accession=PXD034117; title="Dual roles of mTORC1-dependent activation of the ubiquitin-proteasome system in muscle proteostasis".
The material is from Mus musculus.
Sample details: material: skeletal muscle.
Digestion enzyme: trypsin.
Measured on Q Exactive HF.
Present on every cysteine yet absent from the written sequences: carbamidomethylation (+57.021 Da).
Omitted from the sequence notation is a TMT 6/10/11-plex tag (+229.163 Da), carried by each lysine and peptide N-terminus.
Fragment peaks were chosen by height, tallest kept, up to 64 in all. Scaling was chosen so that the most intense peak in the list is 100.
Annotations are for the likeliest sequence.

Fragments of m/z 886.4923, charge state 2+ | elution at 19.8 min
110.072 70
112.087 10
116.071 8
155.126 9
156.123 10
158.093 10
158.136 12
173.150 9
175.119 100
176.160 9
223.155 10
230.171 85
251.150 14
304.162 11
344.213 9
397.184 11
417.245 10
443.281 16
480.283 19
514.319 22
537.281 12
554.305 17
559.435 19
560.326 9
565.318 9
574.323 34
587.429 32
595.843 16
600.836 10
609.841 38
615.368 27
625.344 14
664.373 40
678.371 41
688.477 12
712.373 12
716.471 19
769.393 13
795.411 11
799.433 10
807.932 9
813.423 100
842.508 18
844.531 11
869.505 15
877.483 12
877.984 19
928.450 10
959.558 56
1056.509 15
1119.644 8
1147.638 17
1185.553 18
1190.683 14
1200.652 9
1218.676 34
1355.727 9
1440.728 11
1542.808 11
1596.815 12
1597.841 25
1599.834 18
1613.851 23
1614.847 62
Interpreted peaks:
imm(H): 110.072
imm(R-NH3): 112.087
y1-NH3+: 158.093
y1+: 175.119
int HL-CO: 223.155
whole tag: 230.171
int HL: 251.150
y2+: 304.162
int TSAH: 397.184
y3+: 417.245
y4-NH3+: 537.281
y4+: 554.305
a1+: 559.435
b6-H2O++: 565.318
b6++: 574.323
b1+: 587.429
b7-H2O++: 600.836
b7++: 609.841
y5+: 625.344
b8++: 678.371
a2+: 688.477
y6+: 712.373
b2+: 716.471
y7-H2O+: 795.411
b10++: 799.433
y7+: 813.423
b3+: 844.531
parent-H2O++: 877.483
parent-NH3++: 877.984
y8+: 928.450
b4+: 959.558
y9+: 1056.509
a6+: 1119.644
b6+: 1147.638
y10+: 1185.553
a7+: 1190.683
b7+: 1218.676
b8+: 1355.727
Sequence: KEQDTSAHLER
Reliability: 99%
Could also be: none in contention
Molecular formula: C69[13C]8H128N20[15N]2O25
Intensity explained: 68%
Measured neutral mass: 1770.970 Da